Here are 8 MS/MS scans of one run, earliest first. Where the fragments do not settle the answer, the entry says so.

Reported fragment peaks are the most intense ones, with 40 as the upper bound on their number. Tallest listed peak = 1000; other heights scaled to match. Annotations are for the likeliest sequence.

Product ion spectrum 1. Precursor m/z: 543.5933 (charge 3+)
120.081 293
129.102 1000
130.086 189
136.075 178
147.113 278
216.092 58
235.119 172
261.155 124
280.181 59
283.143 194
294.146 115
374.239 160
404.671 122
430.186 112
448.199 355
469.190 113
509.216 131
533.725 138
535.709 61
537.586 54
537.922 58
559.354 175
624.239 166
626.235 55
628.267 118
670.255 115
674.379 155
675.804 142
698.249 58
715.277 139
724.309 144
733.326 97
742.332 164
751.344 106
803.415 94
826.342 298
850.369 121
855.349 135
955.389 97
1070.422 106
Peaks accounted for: 120.081 immonium F | 129.102 y1-H2O | 130.086 y1-NH3 | 136.075 immonium Y | 147.113 y1 | 235.119 int(HP) | 261.155 y2 | 280.181 y5²⁺ | 283.143 a2 | 374.239 y3 | 404.671 b6-H2O²⁺ | 430.186 b3-H2O | 448.199 b3 | 469.190 b7-H2O²⁺ | 535.709 b8²⁺ | 537.586 precursor-H2O³⁺ | 537.922 precursor-NH3³⁺ | 559.354 y5 | 628.267 b10²⁺ | 670.255 a5 | 674.379 y6 | 675.804 b11-H2O²⁺ | 698.249 b5 | 733.326 b12-NH3²⁺ | 803.415 y7 | 826.342 b6 | 955.389 b7 | 1070.422 b8
Proposed sequence: FYHPEKEDGKLNK and an aluminium ion in place of three protons (+23.958 Da), position not fixed by the fragments
Estimated confidence: good, 90%
Protein match: Complement C3 (C3, P01024) | Protein positions: 1492-1504 | Precursor neutral mass: 1627.758 Da

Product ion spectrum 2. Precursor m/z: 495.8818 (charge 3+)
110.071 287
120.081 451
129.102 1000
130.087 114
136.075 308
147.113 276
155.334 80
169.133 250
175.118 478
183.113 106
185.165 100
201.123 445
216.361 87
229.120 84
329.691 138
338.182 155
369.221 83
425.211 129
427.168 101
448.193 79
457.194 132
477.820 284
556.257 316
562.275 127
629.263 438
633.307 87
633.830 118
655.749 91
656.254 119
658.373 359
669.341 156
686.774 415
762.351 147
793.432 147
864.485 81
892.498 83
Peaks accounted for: 110.071 immonium H | 136.075 immonium Y | 175.118 y1 | 201.123 a2 | 229.120 b2 | 338.182 y2 | 562.275 y4 | 629.263 y10²⁺ | 633.307 y5 | 656.254 b11²⁺ | 686.774 y11²⁺ | 762.351 y6
Proposed sequence: IDTQDIEASHYR, carrying a calcium ion in place of two protons (+37.947 Da) at an undetermined site
Estimated confidence: good, 90%
Protein match: Complement C5 (C5, P01031) | Protein positions: 1381-1392 | Precursor neutral mass: 1484.624 Da

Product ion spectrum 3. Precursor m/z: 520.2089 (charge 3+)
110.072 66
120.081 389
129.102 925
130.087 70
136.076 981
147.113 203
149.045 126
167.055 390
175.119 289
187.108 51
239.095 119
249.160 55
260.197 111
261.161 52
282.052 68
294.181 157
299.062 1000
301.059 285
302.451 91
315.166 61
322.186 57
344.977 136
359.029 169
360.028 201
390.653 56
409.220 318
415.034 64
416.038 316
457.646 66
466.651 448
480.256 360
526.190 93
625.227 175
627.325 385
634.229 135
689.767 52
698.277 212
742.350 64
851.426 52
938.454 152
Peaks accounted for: 120.081 immonium F | 136.076 immonium Y | 175.119 y1 | 322.186 y2 | 409.220 y3 | 457.646 b7-H2O²⁺ | 466.651 b7²⁺ | 480.256 y4 | 625.227 y10-H2O²⁺ | 627.325 y5 | 634.229 y10²⁺ | 689.767 y11-NH3²⁺ | 698.277 y11²⁺ | 742.350 y6
Proposed sequence: YKEENDDFASFR with a calcium ion in place of two protons (+37.947 Da); the site is not settled
Estimated confidence: good, 90%
Protein match: Histidine-rich glycoprotein (HRG, P04196) | Protein positions: 165-176 | Precursor neutral mass: 1557.605 Da

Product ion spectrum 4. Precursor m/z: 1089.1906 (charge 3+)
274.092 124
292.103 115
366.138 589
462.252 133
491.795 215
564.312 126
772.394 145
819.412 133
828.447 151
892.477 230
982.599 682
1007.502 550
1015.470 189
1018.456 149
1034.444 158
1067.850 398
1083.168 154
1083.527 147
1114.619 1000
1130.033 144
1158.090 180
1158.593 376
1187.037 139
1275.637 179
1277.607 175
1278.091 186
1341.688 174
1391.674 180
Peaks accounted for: 462.252 y4 | 564.312 b5 | 819.412 b14-H2O²⁺ | 892.477 y8 | 1007.502 y9 | 1083.168 precursor-NH3³⁺ | 1187.037 b20²⁺ | 1275.637 b11 | 1277.607 y22²⁺
Proposed sequence: VLVDHFGYTKDDKHEQDMVN[Deamidated]GIM[Oxidation]LSVEK at M+1
Estimated confidence: tentative, 60%
Precursor neutral mass: 3264.550 Da (M+1 peak)

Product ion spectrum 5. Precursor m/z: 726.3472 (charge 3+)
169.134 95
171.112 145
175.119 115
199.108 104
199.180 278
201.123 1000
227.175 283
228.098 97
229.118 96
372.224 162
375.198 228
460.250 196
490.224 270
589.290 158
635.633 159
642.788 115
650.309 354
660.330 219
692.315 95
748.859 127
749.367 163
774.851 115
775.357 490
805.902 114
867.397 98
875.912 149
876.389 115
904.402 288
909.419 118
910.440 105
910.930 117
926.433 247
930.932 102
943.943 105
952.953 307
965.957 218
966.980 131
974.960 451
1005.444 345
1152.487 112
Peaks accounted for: 201.123 a2 | 229.118 b2 | 650.309 y17³⁺ | 867.397 y15-NH3²⁺ | 875.912 y15²⁺ | 926.433 y16²⁺ | 965.957 y17-H2O²⁺ | 974.960 y17²⁺
Proposed sequence: DIPTNSPELEETLTHTITK and a calcium ion in place of two protons (+37.947 Da), position not fixed by the fragments
Estimated confidence: tentative, 40%
Precursor neutral mass: 2176.020 Da

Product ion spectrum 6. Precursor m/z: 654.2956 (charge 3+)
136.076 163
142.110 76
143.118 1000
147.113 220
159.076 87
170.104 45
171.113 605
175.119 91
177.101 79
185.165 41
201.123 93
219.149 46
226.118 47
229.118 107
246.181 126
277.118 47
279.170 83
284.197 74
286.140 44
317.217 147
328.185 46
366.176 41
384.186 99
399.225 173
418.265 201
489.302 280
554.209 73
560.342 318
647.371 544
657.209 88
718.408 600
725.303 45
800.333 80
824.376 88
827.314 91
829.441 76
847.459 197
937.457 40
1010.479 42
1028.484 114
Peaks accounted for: 143.118 a2 | 147.113 y1 | 159.076 int(GT) | 171.113 b2 | 201.123 y4-NH3²⁺ | 246.181 y2 | 277.118 int(FE) | 284.197 b3 | 317.217 y3 | 418.265 y4 | 489.302 y5 | 560.342 y6 | 647.371 y7 | 718.408 y8 | 827.314 b7 | 829.441 y9-H2O
Proposed sequence: AVLDVFEEGTEASAATAVK with an iron(III) ion in place of three protons (+52.911 Da); the site is not settled
Estimated confidence: good, 90%
Protein match: Alpha-1-antichymotrypsin (SERPINA3, P01011) | Protein positions: 361-379 | Precursor neutral mass: 1959.865 Da

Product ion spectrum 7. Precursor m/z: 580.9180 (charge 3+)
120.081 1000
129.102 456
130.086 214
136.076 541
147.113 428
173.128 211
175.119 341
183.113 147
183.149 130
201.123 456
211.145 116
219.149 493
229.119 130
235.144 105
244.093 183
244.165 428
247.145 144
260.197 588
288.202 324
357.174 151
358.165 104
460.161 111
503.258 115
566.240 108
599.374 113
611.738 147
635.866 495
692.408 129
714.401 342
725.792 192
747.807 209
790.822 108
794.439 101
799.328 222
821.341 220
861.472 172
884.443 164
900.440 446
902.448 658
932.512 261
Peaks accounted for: 120.081 immonium F | 136.076 immonium Y | 175.119 y1 | 219.149 a2 | 247.145 b2 | 288.202 y2 | 747.807 y11²⁺ | 794.439 y6 | 821.341 y12²⁺
Proposed sequence: VFLDC[Carbamidomethyl]C[Carbamidomethyl]NYITELR and a calcium ion in place of two protons (+37.947 Da), position not fixed by the fragments
Estimated confidence: tentative, 40%
Precursor neutral mass: 1739.732 Da

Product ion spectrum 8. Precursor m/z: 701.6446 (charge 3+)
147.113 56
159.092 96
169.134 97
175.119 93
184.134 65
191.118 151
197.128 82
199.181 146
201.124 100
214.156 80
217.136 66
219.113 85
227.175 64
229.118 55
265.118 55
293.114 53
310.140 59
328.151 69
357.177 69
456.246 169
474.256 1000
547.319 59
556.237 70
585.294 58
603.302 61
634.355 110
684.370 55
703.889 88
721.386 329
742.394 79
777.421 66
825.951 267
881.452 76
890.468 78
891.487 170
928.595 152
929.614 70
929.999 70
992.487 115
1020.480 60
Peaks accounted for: 175.119 y1 | 199.181 a2 | 227.175 b2 | 742.394 y6 | 992.487 y8
Proposed sequence: LLNLDGTC[Carbamidomethyl]ADSYSFVFSR and a calcium ion in place of two protons (+37.947 Da), position not fixed by the fragments
Estimated confidence: tentative, 40%
Precursor neutral mass: 2101.912 Da

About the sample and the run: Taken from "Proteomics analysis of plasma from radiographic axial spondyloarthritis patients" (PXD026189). Sample from Homo sapiens. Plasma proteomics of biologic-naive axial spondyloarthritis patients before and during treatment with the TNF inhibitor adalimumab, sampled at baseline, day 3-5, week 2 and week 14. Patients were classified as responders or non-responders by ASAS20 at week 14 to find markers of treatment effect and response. The sample: material: depleted plasma; treatment: adalimumab; clinical group: axial spondyloarthritis, non-responder. Proteins were digested with trypsin. Mass spectrometer: Q Exactive HF.